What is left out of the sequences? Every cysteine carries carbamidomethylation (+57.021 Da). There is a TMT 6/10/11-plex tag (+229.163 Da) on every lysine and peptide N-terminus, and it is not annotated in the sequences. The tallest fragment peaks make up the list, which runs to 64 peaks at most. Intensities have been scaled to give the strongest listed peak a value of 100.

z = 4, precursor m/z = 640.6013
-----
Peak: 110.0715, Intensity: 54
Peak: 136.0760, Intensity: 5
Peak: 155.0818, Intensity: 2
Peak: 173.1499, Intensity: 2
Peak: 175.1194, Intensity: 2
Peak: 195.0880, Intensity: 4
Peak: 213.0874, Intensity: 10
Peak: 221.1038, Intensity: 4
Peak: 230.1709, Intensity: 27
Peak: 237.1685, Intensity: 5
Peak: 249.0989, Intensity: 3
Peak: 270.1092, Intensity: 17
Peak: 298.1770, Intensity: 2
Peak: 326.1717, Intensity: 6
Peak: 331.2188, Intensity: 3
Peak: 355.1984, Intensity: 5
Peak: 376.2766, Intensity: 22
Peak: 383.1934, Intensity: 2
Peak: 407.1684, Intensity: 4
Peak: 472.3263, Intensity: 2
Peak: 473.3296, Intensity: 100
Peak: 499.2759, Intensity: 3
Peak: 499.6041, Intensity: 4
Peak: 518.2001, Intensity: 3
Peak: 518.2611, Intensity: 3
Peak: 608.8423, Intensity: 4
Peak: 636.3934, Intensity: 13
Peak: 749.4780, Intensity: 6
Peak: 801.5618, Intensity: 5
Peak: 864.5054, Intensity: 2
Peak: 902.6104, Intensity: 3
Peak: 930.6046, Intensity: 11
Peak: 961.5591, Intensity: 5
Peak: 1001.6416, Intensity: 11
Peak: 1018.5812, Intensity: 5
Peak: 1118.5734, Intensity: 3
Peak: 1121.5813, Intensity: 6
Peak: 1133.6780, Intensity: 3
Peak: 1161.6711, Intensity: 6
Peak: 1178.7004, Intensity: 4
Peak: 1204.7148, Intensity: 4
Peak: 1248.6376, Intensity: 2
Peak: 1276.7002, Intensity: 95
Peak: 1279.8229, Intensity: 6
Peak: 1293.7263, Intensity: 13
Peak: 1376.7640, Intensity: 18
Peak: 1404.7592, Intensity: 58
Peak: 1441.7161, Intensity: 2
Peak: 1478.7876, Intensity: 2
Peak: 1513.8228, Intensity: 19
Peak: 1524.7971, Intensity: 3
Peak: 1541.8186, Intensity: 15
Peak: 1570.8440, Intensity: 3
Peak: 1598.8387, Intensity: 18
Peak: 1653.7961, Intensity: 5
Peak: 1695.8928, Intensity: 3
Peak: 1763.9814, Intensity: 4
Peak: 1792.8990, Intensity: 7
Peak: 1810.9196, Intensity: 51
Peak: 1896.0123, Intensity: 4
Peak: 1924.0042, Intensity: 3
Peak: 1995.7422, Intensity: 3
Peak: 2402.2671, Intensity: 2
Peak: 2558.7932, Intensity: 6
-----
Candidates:
* TLKEACDQHGPDLYPK: near certain
Modifications: only the fixed ones
Molecular formula: C105[13C]12H186N25[15N]3O33S
Calculated mass: 2558.3771 Da
Bond coverage: 14 of 15
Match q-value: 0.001
Taxon: Homo sapiens
Neutral mass: 2558.376 Da
Annotated peaks: 110.0715 is imm. H, 136.0760 is imm. Y, 155.0818 is int GP, 195.0880 is int HG, 213.0874 is int PD, 230.1709 is cleaved tag, 237.1685 is y2^2+, 270.1092 is int GPD, 326.1717 is int PDL, 331.2188 is b1, 376.2766 is y1, 383.1934 is int GPDL, 407.1684 is int HGPD, 473.3296 is y2, 636.3934 is y3, 749.4780 is y4, 801.5618 is b3, 864.5054 is y5, 902.6104 is a4, 930.6046 is b4, 961.5591 is y6, 1001.6416 is b5, 1018.5812 is y7, 1133.6780 is a6, 1161.6711 is b6, 1276.7002 is b7, 1376.7640 is a8, 1404.7592 is b8, 1513.8228 is a9, 1524.7971 is b9-NH3, 1541.8186 is b9, 1570.8440 is a10, 1598.8387 is b10, 1695.8928 is b11, 1792.8990 is b12-H2O, 1810.9196 is b12, 1896.0123 is a13, 1924.0042 is b13

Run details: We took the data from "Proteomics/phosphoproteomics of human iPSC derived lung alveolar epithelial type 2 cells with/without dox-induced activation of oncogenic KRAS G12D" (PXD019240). The sample was obtained from Homo sapiens. Conditions of this sample: strain: iPSC line with NKX2-1 GFP and SFTPC tdTomato reporters; material: iPSC-derived alveolar epithelial type 2 cells; genotype: doxycycline-inducible KRAS G12D in AAVS1; extract: whole proteome; tmt mix: doxycycline vs vehicle. For digestion, trypsin was used. The peptides were measured on Q Exactive HF-X. Charge deconvolution was applied to those fragments whose charge was readable.